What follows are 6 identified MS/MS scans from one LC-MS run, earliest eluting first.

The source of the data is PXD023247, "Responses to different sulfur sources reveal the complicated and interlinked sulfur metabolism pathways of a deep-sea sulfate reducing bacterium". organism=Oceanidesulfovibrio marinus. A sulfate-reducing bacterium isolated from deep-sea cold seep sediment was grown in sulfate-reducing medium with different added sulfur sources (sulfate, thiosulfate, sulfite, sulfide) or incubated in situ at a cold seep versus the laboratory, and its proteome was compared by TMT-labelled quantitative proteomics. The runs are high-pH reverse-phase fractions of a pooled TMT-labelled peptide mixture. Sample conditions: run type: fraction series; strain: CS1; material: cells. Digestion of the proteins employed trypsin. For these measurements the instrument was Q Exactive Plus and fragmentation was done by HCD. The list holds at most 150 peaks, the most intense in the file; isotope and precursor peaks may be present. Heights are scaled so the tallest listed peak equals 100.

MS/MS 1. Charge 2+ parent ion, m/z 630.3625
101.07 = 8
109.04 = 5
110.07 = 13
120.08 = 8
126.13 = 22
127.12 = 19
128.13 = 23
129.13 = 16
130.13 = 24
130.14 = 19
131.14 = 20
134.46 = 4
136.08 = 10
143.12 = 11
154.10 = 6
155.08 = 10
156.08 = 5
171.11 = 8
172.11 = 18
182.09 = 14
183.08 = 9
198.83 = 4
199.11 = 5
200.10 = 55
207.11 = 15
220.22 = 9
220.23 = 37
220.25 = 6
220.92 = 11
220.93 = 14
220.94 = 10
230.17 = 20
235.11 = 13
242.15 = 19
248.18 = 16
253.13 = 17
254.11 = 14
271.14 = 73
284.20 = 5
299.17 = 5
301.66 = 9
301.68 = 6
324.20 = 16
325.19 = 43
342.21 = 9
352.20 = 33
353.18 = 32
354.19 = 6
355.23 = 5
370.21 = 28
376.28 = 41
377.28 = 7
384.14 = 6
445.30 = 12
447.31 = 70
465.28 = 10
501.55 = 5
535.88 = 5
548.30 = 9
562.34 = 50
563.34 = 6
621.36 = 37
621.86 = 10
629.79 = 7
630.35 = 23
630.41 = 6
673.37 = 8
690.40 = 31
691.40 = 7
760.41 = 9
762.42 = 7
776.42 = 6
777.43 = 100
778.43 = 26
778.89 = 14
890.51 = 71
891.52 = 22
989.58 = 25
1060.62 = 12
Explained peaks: 376.28: y1+; 447.31: y2+; 562.34: y3+; 690.40: y4+; 777.43: y5+; 890.51: y6+; 989.58: y7+; 1060.62: y8+; 200.10: b2+; 271.14: b3+; 370.21: b4+; 673.37: y4-NH3+; 760.41: y5-NH3+; 182.09: b2-H2O+; 183.08: b2-NH3+; 253.13: b3-H2O+; 254.11: b3-NH3+; 352.20: b4-H2O+; 353.18: b4-NH3+; 465.28: b5-H2O+; 101.07: a1+; 172.11: a2+; 342.21: a4+; 621.36: precursor-H2O++; 143.12: internal AV-CO; 171.11: internal AV; 242.15: internal AAV; 284.20: internal AVL; 355.23: internal AAVL; 230.17: intact tag; 126.13: tag reporter; 127.12: tag reporter; 128.13: tag reporter; 129.13: tag reporter; 130.13: tag reporter; 130.14: tag reporter; 131.14: tag reporter; 354.19: b4-NH3+ isotope; 377.28: y1+ isotope; 563.34: y3+ isotope; 621.86: precursor-H2O++ isotope; 691.40: y4+ isotope; 778.43: y5+ isotope; 891.52: y6+ isotope
Proposed sequence: QAAVLSQDAK[TMT6plex]
Assignment confidence: high, 99%

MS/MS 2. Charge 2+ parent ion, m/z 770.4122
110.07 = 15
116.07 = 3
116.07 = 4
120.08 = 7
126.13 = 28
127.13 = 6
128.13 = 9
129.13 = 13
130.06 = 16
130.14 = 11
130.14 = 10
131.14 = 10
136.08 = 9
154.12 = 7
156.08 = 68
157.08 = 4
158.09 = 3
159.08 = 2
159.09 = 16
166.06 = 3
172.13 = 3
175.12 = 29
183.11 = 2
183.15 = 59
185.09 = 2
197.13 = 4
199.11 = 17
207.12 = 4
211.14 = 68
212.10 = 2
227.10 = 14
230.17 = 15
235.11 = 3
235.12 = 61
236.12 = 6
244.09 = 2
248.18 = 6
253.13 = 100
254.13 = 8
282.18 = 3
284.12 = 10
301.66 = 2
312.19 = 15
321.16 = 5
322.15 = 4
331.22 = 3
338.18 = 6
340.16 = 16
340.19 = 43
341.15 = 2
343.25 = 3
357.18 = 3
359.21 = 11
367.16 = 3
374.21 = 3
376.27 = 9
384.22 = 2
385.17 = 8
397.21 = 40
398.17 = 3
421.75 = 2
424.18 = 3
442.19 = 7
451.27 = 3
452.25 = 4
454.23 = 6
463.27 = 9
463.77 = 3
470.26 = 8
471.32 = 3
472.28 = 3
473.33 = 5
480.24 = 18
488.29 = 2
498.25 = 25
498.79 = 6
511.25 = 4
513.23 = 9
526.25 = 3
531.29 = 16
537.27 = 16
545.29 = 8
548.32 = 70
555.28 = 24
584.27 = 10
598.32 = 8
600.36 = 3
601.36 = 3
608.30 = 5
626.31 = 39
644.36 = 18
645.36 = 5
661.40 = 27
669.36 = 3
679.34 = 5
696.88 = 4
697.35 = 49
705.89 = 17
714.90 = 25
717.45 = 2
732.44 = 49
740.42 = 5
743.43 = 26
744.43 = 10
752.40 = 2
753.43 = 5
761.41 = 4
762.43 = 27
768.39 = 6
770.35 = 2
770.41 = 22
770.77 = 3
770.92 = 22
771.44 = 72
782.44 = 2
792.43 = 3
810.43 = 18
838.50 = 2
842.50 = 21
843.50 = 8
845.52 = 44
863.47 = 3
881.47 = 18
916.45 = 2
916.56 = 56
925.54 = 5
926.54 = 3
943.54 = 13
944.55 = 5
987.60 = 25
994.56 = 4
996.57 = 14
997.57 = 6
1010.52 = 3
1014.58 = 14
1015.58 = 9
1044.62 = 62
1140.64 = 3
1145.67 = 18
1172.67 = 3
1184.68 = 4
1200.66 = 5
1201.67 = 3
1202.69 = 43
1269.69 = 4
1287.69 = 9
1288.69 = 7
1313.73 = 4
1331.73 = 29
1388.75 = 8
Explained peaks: 156.08: y1+; 253.13: y2+; 340.16: y3+; 526.25: y4+; 359.21: b1+; 545.29: b2+; 644.36: b3+; 743.43: b4+; 842.50: b5+; 943.54: b6+; 1014.58: b7+; 1200.66: b8+; 1287.69: b9+; 235.12: y2-H2O+; 322.15: y3-H2O+; 925.54: b6-H2O+; 996.57: b7-H2O+; 1269.69: b9-H2O+; 331.22: a1+; 1172.67: a8+; 770.41: precursor++; 110.07: imm. H; 159.09: imm. W; 230.17: intact tag; 126.13: tag reporter; 127.13: tag reporter; 128.13: tag reporter; 129.13: tag reporter; 130.14: tag reporter; 130.14: tag reporter; 131.14: tag reporter; 157.08: y1+ isotope; 236.12: y2-H2O+ isotope; 254.13: y2+ isotope; 645.36: b3+ isotope; 744.43: b4+ isotope; 843.50: b5+ isotope; 926.54: b6-H2O+ isotope; 944.55: b6+ isotope; 997.57: b7-H2O+ isotope; 1015.58: b7+ isotope; 1201.67: b8+ isotope; 1288.69: b9+ isotope
Proposed sequence: [TMT6plex]-EWVVVTAWSPH
Assignment confidence: high, 99%

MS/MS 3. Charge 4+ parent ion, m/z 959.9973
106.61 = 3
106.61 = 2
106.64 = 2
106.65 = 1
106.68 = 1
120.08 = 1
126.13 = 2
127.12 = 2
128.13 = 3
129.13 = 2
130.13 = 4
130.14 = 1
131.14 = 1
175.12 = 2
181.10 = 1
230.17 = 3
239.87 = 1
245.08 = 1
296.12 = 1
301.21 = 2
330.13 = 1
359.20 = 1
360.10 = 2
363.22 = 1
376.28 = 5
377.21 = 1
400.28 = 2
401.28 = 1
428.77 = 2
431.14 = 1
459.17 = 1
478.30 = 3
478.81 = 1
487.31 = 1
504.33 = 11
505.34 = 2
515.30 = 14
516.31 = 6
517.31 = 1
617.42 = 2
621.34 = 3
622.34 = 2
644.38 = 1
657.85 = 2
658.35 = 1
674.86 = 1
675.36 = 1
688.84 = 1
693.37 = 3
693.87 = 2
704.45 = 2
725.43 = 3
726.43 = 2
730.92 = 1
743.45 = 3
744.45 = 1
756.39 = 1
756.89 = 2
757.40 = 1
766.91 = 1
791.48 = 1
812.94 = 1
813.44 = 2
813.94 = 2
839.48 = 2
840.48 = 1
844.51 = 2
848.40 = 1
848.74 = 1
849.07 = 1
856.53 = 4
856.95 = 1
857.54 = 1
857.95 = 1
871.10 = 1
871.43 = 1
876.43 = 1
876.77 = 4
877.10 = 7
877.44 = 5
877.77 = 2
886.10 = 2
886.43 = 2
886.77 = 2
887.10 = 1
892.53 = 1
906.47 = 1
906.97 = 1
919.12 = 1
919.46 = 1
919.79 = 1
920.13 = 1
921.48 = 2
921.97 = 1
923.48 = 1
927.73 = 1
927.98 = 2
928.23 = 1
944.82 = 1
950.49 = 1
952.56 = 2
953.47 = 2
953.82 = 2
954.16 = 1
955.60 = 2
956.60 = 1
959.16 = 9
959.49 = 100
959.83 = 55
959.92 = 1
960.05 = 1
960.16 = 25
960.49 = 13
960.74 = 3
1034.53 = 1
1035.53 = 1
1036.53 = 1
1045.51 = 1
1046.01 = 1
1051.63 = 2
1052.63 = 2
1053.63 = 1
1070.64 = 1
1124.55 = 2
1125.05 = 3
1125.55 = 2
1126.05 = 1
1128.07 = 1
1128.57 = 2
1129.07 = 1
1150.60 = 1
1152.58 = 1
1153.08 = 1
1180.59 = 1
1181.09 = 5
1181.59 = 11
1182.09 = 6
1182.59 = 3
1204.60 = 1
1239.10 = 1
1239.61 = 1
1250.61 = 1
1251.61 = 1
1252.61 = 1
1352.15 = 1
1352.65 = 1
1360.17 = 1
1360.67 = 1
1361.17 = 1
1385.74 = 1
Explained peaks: 376.28: y1+; 504.33: y2+; 617.42: y3+; 704.45: y4+; 791.48: y5+; 892.53: y6+; 906.47: y14++; 1152.58: y18++; 644.38: b4+; 743.45: b5+; 856.53: b6+; 955.60: b7+; 1385.74: b11+; 487.31: y2-NH3+; 330.13: internal VDD; 360.10: internal DDE; 431.14: internal DDEA; 459.17: internal VDDE; 120.08: imm. F; 230.17: intact tag; 126.13: tag reporter; 127.12: tag reporter; 128.13: tag reporter; 129.13: tag reporter; 130.13: tag reporter; 130.14: tag reporter; 131.14: tag reporter; 505.34: y2+ isotope; 744.45: b5+ isotope; 857.54: b6+ isotope; 906.97: y14++ isotope; 956.60: b7+ isotope; 1153.08: y18++ isotope
Proposed sequence: [TMT6plex]-VVTDVLVDDEAFSEIYPHQAEDIETSSIQK[TMT6plex] isolated at M+1
Assignment confidence: high, 99%

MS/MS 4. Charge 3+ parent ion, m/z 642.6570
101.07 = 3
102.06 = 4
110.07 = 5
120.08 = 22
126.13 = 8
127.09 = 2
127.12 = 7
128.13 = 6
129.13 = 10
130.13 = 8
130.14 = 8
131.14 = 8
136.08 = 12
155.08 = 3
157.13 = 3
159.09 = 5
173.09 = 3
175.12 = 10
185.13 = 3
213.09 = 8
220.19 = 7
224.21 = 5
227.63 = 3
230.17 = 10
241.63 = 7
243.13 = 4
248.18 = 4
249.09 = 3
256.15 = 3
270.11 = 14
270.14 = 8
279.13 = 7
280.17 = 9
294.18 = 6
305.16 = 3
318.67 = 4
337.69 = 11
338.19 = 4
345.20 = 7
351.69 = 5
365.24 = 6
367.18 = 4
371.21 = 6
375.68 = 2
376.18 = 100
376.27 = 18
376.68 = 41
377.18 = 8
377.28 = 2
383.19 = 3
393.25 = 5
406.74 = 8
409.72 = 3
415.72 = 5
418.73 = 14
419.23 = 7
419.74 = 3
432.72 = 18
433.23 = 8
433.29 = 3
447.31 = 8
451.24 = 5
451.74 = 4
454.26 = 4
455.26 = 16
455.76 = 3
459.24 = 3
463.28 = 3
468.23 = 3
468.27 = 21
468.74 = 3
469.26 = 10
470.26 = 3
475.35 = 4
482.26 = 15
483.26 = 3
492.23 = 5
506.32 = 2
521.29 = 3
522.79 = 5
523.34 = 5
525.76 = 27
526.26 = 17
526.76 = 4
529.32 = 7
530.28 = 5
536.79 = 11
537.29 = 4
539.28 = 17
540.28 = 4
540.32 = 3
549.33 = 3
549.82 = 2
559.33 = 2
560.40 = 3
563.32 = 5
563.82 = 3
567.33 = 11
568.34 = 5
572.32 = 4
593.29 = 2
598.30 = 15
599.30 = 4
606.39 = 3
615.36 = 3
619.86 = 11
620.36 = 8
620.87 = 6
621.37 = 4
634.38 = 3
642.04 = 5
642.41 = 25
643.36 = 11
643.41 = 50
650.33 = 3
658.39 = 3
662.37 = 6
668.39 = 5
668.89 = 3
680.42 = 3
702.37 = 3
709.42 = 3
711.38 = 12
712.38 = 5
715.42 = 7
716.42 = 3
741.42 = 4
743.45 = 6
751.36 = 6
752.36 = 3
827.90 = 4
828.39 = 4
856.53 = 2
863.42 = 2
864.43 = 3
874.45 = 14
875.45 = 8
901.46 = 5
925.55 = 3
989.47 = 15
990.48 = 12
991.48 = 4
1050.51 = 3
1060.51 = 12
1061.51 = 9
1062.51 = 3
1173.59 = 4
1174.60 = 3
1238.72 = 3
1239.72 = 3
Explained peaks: 175.12: y1+; 469.26: y3+; 598.30: y4+; 711.38: y5+; 874.45: y6+; 989.47: y7+; 1060.51: y8+; 1173.59: y9+; 345.20: b1+; 482.26: b2+; 241.63: b2++; 539.28: b3+; 270.14: b3++; 318.67: b4++; 751.36: b5+; 376.18: b5++; 432.72: b6++; 1050.51: b8+; 525.76: b8++; 305.16: y2-NH3+; 367.18: b5-H2O++; 459.24: b7-H2O++; 454.26: a2+; 127.09: internal GP-CO; 155.08: internal GP; 157.13: internal LA-CO; 185.13: internal LA; 213.09: internal PD; 243.13: internal LE; 270.11: internal GPD; 383.19: internal GPDL; 102.06: imm. E; 110.07: imm. H; 120.08: imm. F; 136.08: imm. Y; 230.17: intact tag; 126.13: tag reporter; 127.12: tag reporter; 128.13: tag reporter; 129.13: tag reporter; 130.13: tag reporter; 130.14: tag reporter; 131.14: tag reporter; 376.68: b5++ isotope; 377.18: b5++ 2nd isotope; 433.23: b6++ isotope; 470.26: y3+ isotope; 483.26: b2+ isotope; 526.26: b8++ isotope; 526.76: b8++ 2nd isotope; 540.28: b3+ isotope; 599.30: y4+ isotope; 712.38: y5+ isotope; 752.36: b5+ isotope; 875.45: y6+ isotope; 990.48: y7+ isotope; 991.48: y7+ 2nd isotope; 1061.51: y8+ isotope; 1062.51: y8+ 2nd isotope; 1174.60: y9+ isotope
Proposed sequence: [TMT6plex]-DHGPDLADYLEFFR isolated at M+2
Assignment confidence: high, 99%

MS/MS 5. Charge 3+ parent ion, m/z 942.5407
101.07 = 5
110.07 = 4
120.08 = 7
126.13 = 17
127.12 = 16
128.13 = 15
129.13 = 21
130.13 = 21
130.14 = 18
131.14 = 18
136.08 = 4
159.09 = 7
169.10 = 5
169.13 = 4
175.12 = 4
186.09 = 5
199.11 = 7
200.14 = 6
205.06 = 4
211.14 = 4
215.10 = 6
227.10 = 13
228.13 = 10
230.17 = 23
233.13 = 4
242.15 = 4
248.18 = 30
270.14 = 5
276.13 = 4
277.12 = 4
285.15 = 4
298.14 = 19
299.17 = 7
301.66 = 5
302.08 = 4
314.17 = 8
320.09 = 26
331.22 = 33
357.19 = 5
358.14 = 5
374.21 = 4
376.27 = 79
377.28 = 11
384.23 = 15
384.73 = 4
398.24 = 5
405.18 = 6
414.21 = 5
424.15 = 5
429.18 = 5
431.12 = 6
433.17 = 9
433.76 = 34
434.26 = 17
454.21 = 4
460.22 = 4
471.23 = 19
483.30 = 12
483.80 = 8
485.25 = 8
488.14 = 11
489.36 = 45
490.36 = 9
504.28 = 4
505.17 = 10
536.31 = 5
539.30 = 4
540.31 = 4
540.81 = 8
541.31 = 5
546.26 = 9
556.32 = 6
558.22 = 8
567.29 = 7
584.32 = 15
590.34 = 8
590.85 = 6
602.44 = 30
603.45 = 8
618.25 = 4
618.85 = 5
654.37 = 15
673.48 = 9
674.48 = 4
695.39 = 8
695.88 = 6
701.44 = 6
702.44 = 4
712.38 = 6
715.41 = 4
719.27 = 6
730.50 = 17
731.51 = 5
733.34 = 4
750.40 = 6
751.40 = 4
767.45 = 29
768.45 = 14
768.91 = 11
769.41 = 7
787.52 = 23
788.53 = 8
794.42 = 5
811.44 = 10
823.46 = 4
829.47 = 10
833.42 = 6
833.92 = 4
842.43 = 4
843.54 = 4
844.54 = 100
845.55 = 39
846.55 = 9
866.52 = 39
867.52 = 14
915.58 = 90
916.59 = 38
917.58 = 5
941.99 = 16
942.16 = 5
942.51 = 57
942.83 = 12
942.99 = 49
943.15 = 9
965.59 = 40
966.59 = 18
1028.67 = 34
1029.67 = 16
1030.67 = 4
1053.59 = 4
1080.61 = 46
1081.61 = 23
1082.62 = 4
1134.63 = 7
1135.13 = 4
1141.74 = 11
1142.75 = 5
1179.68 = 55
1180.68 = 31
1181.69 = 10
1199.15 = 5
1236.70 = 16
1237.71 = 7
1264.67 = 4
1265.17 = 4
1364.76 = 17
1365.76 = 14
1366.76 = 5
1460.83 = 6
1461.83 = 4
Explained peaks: 376.27: y1+; 489.36: y2+; 602.44: y3+; 673.48: y4+; 730.50: y5+; 787.52: y6+; 844.54: y7+; 915.58: y8+; 1028.67: y9+; 1141.74: y10+; 1460.83: y13+; 823.46: y15++; 331.22: b1+; 654.37: b4+; 767.45: b5+; 866.52: b6+; 965.59: b7+; 1080.61: b8+; 1179.68: b9+; 1236.70: b10+; 1364.76: b11+; 186.09: internal GQ; 199.11: internal PE-CO; 205.06: internal GM[Oxidation]; 215.10: internal VD; 227.10: internal PE; 242.15: internal LAG; 285.15: internal VGQ; 299.17: internal LAGG; 314.17: internal VVD; 320.09: internal N[Deamidated]GM[Oxidation]; 358.14: internal GQN[Deamidated]G; 374.21: internal M[Oxidation]LL; 433.17: internal N[Deamidated]GM[Oxidation]L; 536.31: internal PPELV; 101.07: imm. Q; 230.17: intact tag; 126.13: tag reporter; 127.12: tag reporter; 128.13: tag reporter; 129.13: tag reporter; 130.13: tag reporter; 130.14: tag reporter; 131.14: tag reporter; 377.28: y1+ isotope; 490.36: y2+ isotope; 603.45: y3+ isotope; 674.48: y4+ isotope; 731.51: y5+ isotope; 768.45: b5+ isotope; 788.53: y6+ isotope; 845.55: y7+ isotope; 846.55: y7+ 2nd isotope; 867.52: b6+ isotope; 916.59: y8+ isotope; 917.58: y8+ 2nd isotope; 966.59: b7+ isotope; 1029.67: y9+ isotope; 1030.67: y9+ 2nd isotope; 1081.61: b8+ isotope; 1082.62: b8+ 2nd isotope; 1142.75: y10+ isotope; 1180.68: b9+ isotope; 1181.69: b9+ 2nd isotope; 1237.71: b10+ isotope; 1365.76: b11+ isotope; 1366.76: b11+ 2nd isotope; 1461.83: y13+ isotope
Proposed sequence: [TMT6plex]-TPPELVVDVGQN[Deamidated]GM[Oxidation]LLAGGGALLK[TMT6plex] isolated at M+1
Assignment confidence: fairly high, 90%

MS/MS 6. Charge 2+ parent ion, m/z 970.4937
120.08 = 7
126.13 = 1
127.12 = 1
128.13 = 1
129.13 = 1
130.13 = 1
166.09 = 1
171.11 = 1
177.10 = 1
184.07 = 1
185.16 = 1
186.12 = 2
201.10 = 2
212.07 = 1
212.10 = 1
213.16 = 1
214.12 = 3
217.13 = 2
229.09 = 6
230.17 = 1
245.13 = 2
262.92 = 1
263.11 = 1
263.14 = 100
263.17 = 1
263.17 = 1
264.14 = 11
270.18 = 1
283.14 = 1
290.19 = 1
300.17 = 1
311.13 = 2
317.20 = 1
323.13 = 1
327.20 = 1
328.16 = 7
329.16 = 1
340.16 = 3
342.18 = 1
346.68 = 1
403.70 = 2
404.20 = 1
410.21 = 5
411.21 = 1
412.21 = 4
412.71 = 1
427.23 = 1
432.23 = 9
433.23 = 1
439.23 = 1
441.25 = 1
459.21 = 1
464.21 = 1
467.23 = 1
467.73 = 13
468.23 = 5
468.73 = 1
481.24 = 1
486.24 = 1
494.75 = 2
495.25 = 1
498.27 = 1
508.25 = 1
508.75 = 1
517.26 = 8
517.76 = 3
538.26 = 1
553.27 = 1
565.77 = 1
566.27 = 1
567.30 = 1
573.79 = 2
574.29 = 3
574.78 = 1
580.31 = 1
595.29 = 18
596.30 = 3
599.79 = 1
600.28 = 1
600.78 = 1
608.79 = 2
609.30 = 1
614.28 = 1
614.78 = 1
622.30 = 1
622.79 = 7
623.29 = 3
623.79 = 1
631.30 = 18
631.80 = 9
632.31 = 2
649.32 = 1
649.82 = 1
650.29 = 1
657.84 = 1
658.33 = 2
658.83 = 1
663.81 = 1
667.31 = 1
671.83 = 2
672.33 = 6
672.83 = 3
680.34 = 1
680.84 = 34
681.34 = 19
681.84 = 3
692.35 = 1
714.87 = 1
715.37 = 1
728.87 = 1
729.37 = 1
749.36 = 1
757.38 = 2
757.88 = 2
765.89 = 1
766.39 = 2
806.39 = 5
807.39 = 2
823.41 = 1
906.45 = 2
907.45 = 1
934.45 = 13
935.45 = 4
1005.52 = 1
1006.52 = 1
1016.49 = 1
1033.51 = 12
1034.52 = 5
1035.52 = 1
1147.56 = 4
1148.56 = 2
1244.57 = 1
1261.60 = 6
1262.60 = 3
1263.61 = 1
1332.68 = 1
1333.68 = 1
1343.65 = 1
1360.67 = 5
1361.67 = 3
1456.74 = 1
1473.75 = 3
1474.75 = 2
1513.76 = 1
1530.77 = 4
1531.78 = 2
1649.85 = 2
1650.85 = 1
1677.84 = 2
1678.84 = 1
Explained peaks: 166.09: y1+; 263.14: y2+; 410.21: y3+; 467.23: y4+; 580.31: y5+; 317.20: b1+; 432.23: b2+; 595.29: b3+; 692.35: b4+; 806.39: b5+; 934.45: b6+; 1033.51: b7+; 1147.56: b8+; 1261.60: b9+; 1360.67: b10+; 1473.75: b11+; 1530.77: b12+; 1677.84: b13+; 245.13: y2-H2O+; 1016.49: b7-NH3+; 1244.57: b9-NH3+; 1343.65: b10-NH3+; 1456.74: b11-NH3+; 1513.76: b12-NH3+; 567.30: a3+; 906.45: a6+; 1005.52: a7+; 1332.68: a10+; 1649.85: a13+; 171.11: internal LG; 185.16: internal VL-CO; 186.12: internal VN-CO; 201.10: internal NN-CO; 212.10: internal PN; 213.16: internal VL; 214.12: internal VN; 229.09: internal NN; 270.18: internal VLG; 327.20: internal NVL; 328.16: internal VNN; 340.16: internal PNQ; 342.18: internal NQV; 427.23: internal VNNV; 439.23: internal PNQV; 441.25: internal NNVL; 553.27: internal PNQVN; 667.31: internal PNQVNN; 120.08: imm. F; 230.17: intact tag; 126.13: tag reporter; 127.12: tag reporter; 128.13: tag reporter; 129.13: tag reporter; 130.13: tag reporter; 264.14: y2+ isotope; 329.16: internal VNN isotope; 411.21: y3+ isotope; 433.23: b2+ isotope; 596.30: b3+ isotope; 807.39: b5+ isotope; 907.45: a6+ isotope; 935.45: b6+ isotope; 1006.52: a7+ isotope; 1034.52: b7+ isotope; 1035.52: b7+ 2nd isotope; 1148.56: b8+ isotope; 1262.60: b9+ isotope; 1263.61: b9+ 2nd isotope; 1333.68: a10+ isotope; 1361.67: b10+ isotope; 1474.75: b11+ isotope; 1531.78: b12+ isotope; 1650.85: a13+ isotope; 1678.84: b13+ isotope
Proposed sequence: [TMT6plex]-SDYPNQVNNVLGFPF
Assignment confidence: high, 99%